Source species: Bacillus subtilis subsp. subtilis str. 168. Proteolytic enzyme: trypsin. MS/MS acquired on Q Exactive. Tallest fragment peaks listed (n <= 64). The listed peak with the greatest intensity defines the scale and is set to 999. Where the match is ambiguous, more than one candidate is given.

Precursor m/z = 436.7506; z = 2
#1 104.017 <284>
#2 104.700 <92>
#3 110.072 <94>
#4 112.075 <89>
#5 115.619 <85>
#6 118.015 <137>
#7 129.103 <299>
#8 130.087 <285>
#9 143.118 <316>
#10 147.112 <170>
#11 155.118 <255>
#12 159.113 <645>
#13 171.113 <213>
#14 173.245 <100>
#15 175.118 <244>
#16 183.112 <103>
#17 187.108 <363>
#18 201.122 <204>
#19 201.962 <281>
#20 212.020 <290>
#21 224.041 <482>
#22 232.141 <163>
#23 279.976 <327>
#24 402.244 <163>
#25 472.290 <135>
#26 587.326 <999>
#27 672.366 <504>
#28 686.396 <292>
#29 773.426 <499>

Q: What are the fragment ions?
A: 175.118 -> y1 +R, 232.141 -> y2 +G, 402.244 -> y4 +GI, 587.326 -> y6 +GQ, 686.396 -> y7 +V, 773.426 -> y8 +S, 187.108 -> b2 +VS, 159.113 -> a2, 143.118 -> GI-CO internal, 171.113 -> GI internal

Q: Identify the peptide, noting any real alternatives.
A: VSVGQGIGR
Confidence in the match: 0.99

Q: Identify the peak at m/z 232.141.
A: m/z 232.141 = y2; the last 2 residues (GR), charge 1+.